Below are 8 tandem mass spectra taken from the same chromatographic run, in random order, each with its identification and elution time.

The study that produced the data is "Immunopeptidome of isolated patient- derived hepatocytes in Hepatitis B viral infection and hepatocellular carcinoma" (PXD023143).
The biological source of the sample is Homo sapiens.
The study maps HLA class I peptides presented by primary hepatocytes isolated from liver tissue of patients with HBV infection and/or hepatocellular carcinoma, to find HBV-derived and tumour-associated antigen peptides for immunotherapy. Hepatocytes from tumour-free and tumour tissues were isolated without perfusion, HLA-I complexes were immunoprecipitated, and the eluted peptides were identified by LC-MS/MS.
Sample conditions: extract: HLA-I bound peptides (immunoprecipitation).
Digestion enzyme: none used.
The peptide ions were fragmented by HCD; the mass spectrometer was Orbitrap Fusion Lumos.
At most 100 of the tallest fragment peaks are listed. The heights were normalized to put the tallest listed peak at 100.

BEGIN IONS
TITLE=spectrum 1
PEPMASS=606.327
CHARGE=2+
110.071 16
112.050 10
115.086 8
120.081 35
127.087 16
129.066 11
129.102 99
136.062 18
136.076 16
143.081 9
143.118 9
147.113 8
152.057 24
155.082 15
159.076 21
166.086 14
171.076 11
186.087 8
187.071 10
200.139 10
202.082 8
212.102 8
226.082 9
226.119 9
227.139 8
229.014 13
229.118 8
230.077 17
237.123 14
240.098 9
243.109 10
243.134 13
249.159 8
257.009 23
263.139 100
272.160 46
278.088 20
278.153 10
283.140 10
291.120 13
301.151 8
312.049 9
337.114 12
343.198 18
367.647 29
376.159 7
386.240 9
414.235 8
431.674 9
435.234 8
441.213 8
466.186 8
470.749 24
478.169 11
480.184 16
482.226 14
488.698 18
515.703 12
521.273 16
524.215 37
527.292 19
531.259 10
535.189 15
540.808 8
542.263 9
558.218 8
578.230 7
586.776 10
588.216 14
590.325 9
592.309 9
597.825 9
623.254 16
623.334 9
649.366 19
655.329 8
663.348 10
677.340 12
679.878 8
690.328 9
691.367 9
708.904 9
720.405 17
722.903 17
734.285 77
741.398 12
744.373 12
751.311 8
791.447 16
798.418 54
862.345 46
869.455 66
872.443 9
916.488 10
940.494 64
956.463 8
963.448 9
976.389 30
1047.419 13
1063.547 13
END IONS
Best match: TGLAAGAKTYKM (confident)
Assigned peaks:
136.076 immonium Y
159.076 b2
272.160 b3
278.153 y2
343.198 b4
386.240 a5
414.235 b5
435.234 y8++
441.213 y3
470.749 y9++
527.292 y10++
542.263 y4
741.398 y6
798.418 y7
869.455 y8
916.488 b10-H2O
940.494 y9
RT: 42.7 min

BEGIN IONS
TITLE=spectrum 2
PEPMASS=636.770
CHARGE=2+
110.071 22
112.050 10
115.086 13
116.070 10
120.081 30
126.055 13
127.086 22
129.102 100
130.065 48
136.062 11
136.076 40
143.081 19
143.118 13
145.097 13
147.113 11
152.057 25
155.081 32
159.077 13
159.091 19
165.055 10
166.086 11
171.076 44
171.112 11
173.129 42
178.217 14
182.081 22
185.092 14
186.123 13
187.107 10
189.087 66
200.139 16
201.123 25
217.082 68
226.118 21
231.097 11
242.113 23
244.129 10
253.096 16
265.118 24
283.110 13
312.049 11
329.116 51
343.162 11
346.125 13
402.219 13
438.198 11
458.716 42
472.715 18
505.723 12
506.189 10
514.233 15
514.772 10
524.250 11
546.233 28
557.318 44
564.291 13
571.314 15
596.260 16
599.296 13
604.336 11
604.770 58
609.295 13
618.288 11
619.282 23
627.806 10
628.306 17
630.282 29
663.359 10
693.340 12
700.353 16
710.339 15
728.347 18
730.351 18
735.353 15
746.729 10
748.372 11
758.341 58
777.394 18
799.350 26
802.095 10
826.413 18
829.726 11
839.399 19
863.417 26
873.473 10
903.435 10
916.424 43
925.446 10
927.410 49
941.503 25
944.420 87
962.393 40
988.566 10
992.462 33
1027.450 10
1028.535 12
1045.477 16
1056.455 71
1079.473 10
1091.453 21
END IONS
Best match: SEEQRQWM[Oxidation]Y (confident)
Assigned peaks:
136.076 immonium Y
159.091 immonium W
182.081 y1
189.087 a2
217.082 b2
265.118 y2-CH4SO
329.116 y2
346.125 b3
472.715 b7++
546.233 b8++
604.770 prec-CH4SO++
630.282 b5
730.351 a6
735.353 y5-CH4SO
758.341 b6
799.350 y5
863.417 y6-CH4SO
916.424 a7
927.410 y6
944.420 b7
992.462 y7-CH4SO
1056.455 y7
1091.453 b8
RT: 49.0 min

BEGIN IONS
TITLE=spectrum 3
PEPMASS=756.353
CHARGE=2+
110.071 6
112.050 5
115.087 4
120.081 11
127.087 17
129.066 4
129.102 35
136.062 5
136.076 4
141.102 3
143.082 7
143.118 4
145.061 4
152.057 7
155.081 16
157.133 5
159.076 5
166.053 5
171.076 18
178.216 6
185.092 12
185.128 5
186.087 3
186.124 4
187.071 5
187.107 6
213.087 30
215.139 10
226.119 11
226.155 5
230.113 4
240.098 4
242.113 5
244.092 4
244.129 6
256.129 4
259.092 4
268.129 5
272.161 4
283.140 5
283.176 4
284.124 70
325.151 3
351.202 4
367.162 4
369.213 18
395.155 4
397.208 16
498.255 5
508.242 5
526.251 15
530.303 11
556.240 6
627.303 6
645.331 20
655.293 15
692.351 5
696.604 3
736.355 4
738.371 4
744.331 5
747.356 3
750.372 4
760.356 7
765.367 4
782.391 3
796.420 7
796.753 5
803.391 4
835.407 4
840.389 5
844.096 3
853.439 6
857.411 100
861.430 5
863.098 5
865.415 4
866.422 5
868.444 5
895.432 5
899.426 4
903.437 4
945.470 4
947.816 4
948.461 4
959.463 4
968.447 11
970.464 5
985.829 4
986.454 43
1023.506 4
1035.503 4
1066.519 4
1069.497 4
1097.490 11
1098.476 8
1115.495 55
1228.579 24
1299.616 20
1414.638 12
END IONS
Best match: PDALEEPDDQNRI (confident)
Assigned peaks:
157.133 AL-CO internal
159.076 DA-CO internal
185.092 a2
185.128 AL internal
187.071 DA internal
213.087 b2
244.092 DQ internal
256.129 a3
259.092 EE internal
284.124 b3
369.213 a4
397.208 b4
498.255 a5
508.242 b5-H2O
526.251 b5
530.303 y4
645.331 y5
655.293 b6
760.356 y6
840.389 y7-NH3
857.411 y7
968.447 y8-H2O
986.454 y8
1097.490 y9-H2O
1098.476 y9-NH3
1115.495 y9
1228.579 y10
1299.616 y11
1414.638 y12
RT: 51.7 min

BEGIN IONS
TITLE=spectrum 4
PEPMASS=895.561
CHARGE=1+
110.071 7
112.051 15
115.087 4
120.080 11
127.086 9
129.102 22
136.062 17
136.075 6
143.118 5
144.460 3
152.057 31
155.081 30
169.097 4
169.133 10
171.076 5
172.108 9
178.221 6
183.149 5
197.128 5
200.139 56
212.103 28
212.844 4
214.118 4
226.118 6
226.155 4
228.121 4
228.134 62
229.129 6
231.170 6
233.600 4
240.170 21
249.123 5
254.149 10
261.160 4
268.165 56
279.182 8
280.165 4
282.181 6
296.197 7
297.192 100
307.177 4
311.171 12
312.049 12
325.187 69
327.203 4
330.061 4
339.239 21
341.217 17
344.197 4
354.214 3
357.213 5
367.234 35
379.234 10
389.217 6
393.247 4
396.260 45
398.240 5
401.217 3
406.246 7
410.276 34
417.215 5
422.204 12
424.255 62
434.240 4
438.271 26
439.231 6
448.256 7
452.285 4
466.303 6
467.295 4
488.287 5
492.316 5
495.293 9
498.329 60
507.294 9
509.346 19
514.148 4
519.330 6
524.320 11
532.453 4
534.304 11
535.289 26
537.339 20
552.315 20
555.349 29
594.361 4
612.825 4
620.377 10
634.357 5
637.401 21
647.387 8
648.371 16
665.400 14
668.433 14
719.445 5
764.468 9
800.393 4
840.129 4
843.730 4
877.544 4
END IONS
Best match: NIIGPGIVL (confident)
Assigned peaks:
200.139 a2
212.103 GPG internal
228.134 b2
231.170 y2
268.165 IGP internal
325.187 IGPG internal
341.217 b3
367.234 PGIV internal
398.240 b4
467.295 a5
495.293 b5
498.329 y5
524.320 a6
534.304 b6-H2O
535.289 b6-NH3
552.315 b6
555.349 y6
637.401 a7
647.387 b7-H2O
648.371 b7-NH3
665.400 b7
668.433 y7
764.468 b8
877.544 prec-H2O
RT: 93.6 min

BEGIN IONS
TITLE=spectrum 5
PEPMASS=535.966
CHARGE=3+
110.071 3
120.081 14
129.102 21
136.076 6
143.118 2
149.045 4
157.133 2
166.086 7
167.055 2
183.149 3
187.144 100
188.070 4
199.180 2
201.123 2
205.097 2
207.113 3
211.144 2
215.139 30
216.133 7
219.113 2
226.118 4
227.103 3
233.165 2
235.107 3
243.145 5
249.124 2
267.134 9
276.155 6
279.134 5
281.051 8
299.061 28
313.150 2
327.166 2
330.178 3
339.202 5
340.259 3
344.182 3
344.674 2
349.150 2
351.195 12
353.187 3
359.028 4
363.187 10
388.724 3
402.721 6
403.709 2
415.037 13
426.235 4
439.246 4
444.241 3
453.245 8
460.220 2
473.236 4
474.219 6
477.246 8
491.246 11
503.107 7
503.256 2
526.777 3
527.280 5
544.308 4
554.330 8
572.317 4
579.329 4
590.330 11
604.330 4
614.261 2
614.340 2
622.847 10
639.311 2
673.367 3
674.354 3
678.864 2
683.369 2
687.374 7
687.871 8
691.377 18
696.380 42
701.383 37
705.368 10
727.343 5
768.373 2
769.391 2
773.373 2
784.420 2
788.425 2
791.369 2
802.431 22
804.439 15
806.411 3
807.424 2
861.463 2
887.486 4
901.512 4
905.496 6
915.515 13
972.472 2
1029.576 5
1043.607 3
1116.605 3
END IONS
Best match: TLFSNKITPIQSKE (confident)
Assigned peaks:
120.081 immonium F
183.149 PI-CO internal
187.144 a2
207.113 FS-CO internal
211.144 PI internal
215.139 b2
216.133 SK internal
235.107 FS internal
243.145 NK internal
276.155 y2
330.178 SNK internal
339.202 PIQ internal
349.150 FSN internal
351.195 y6++
363.187 y3
426.235 PIQS internal
473.236 y4-H2O
474.219 y4-NH3
477.246 FSNK internal
491.246 y4
554.330 PIQSK internal
579.329 y10++
604.330 y5
622.847 y11++
673.367 b6-H2O
674.354 b6-NH3
683.369 y6-H2O
687.374 y12-H2O++
687.871 y12-NH3++
691.377 b6
696.380 y12++
701.383 y6
784.420 y7-H2O
802.431 y7
915.515 y8
1043.607 y9
RT: 58.1 min

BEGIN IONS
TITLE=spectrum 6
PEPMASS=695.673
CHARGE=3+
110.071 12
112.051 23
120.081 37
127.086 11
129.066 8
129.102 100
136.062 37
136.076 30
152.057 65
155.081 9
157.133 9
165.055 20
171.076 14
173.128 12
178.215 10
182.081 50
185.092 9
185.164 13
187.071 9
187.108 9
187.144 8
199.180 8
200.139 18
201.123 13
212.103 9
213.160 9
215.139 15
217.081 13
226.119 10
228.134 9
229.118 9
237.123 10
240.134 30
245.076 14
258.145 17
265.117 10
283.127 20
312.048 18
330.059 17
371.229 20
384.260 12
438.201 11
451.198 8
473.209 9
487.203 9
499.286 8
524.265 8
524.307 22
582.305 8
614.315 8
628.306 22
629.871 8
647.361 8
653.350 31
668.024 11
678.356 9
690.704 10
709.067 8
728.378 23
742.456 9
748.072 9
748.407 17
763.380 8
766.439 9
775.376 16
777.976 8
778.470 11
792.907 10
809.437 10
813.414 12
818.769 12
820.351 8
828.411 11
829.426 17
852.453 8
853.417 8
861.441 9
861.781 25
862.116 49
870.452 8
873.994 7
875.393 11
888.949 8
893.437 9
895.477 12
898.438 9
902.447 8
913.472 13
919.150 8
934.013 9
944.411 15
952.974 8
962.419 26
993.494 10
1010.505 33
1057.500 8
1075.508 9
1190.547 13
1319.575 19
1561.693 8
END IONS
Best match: AKAIDDNM[Oxidation]SLDEIEKLTY (confident)
Assigned peaks:
127.086 b3-H2O++
136.076 immonium Y
182.081 y1
200.139 b2
265.117 y2-H2O
283.127 y2
371.229 IEK internal
384.260 b4
438.201 b8++
487.203 DEIE internal
499.286 b5
524.307 y4
614.315 b6
653.350 y5
766.439 y6
875.393 b8
893.437 b16-NH3++
895.477 y7
944.411 b9-H2O
962.419 b9
1010.505 y8
1057.500 b10-H2O
1075.508 b10
1190.547 b11
1319.575 b12
1561.693 b14
RT: 72.7 min

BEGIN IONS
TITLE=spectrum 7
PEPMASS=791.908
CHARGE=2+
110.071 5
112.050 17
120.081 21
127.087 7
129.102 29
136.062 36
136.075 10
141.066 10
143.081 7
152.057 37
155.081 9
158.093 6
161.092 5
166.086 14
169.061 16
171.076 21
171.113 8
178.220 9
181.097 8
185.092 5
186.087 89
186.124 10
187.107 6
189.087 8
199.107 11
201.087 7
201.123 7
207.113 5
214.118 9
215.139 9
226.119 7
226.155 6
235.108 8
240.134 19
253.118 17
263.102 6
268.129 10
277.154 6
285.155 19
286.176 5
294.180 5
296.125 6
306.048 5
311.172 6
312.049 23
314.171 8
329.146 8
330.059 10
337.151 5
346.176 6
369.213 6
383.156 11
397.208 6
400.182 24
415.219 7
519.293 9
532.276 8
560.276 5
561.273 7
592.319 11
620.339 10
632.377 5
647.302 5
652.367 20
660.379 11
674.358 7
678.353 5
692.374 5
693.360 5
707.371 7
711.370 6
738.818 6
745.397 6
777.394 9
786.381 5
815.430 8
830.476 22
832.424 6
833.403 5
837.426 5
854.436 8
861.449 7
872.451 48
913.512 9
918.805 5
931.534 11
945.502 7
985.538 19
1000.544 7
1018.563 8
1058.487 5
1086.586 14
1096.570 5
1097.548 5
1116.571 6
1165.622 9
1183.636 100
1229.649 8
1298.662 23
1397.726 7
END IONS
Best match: ANVDPTIGYKGITSF (confident)
Assigned peaks:
120.081 immonium F
136.075 immonium Y
158.093 a2
161.092 TS-CO internal
166.086 y1
169.061 b2-NH3
171.076 TS-H2O internal
171.113 IG internal
181.097 PT-H2O internal
186.087 b2
186.124 KG internal
189.087 TS internal
199.107 PT internal
214.118 NV internal
215.139 TI internal
235.108 y2-H2O
253.118 y2
268.129 b3-NH3
285.155 b3
329.146 NVD internal
369.213 PTIG internal
383.156 b4-NH3
400.182 b4
532.276 PTIGY internal
592.319 y11++
652.367 y6
693.360 b7-H2O
711.370 b7
815.430 y7
854.436 y8-H2O
872.451 y8
985.538 y9
1086.586 y10
1116.571 b11
1165.622 y11-H2O
1183.636 y11
1229.649 b12
1298.662 y12
1397.726 y13
RT: 74.9 min

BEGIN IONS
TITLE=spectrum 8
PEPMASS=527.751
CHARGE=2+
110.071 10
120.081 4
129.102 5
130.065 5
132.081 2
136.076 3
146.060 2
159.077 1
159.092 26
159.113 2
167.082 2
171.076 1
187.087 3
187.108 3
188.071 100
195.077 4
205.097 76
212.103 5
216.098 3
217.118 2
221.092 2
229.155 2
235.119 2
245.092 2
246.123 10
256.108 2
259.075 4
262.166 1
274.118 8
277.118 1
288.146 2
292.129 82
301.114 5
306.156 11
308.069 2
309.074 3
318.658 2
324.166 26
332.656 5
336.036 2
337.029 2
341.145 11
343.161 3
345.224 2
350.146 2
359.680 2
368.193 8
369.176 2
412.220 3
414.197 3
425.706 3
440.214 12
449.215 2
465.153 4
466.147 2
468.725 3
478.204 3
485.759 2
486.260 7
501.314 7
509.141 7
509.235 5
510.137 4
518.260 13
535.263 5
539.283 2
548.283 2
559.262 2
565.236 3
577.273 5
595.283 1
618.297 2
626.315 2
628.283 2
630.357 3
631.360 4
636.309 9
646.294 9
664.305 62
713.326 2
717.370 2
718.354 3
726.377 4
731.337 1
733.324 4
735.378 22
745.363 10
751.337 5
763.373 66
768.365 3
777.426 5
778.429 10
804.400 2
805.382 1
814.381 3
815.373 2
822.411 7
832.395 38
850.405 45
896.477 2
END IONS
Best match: VSHPNEVSW (confident)
Assigned peaks:
110.071 immonium H
159.092 immonium W
159.113 a2
187.087 y1-H2O
187.108 b2
205.097 y1
212.103 PN internal
235.119 HP internal
274.118 y2-H2O
292.129 y2
306.156 b3-H2O
324.166 b3
332.656 b6++
341.145 PNE internal
343.161 NEV internal
425.706 b8++
440.214 PNEV internal
478.204 HPNE internal
535.263 b5
636.309 a6
646.294 b6-H2O
664.305 b6
713.326 y6-H2O
731.337 y6
735.378 a7
745.363 b7-H2O
763.373 b7
822.411 a8
832.395 b8-H2O
850.405 b8
RT: 51.9 min